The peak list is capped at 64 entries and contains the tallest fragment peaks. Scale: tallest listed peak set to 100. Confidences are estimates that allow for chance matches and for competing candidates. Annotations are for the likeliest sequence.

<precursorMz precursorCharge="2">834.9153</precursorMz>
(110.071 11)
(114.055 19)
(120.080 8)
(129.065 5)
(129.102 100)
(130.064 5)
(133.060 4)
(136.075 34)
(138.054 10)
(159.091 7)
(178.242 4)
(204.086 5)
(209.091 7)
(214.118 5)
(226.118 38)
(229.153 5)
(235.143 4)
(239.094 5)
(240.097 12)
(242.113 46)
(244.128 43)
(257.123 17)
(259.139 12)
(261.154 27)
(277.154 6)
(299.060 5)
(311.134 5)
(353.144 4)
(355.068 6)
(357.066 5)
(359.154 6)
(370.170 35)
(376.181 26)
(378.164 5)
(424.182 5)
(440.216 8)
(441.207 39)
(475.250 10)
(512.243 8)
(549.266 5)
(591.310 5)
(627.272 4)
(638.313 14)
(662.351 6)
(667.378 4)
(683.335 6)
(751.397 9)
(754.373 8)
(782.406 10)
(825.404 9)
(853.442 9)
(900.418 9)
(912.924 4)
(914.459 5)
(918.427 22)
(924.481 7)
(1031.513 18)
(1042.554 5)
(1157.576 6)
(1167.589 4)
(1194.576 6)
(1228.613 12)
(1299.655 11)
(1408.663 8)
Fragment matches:
133.060  y_1 +N
261.154  y_2 +K
376.181  y_3 +D
475.250  y_4 +V
638.313  y_5 +Y
751.397  y_6 +L
914.459  y_7 +Y
1042.554  y_8 +K
1157.576  y_9 +D
1228.613  y_10 +A
1299.655  y_11 +A
114.055  b_1 +(+42.01)-A
242.113  b_2 +Q
370.170  b_3 +Q
441.207  b_4 +A
512.243  b_5 +A
627.272  b_6 +D
918.427  b_8 +KY
1031.513  b_9 +L
1194.576  b_10 +Y
1408.663  b_12 +VD
244.128  y_2-NH3
359.154  y_3-NH3
353.144  b_3-NH3
424.182  b_4-NH3
900.418  b_8-H2O
214.118  a_2
257.123  int. QQ
277.154  int. YL
378.164  int. YVD
440.216  int. YLY
136.075  Imm-Y
Interpretation: (+42.01)-AQQAADKYLYVDKN
Conf.: near certain, 99%
Modified residues: acetylation on the N-terminus
Molecular formula: C74H113N19O25
Theoretical neutral mass: 1667.8155 Da
Explained intensity: 59%
Bonds covered: 13 of 13
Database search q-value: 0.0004
Source protein: Myosin-9 (MYH9, P35579)
Position in protein: 2-15
Observed mass: 1667.816 Da
Residues whose order the peaks leave open: none

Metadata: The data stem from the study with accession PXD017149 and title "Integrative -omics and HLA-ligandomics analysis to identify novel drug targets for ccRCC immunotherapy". The sample is from Homo sapiens. Experimental condition: material: tumor tissue; clinical group: clear cell renal cell carcinoma; extract: HLA class II peptides (Tü39 and L243 immunoprecipitation). Protease digestion: not performed. Peptides were fragmented with HCD and the spectra were recorded on LTQ Orbitrap.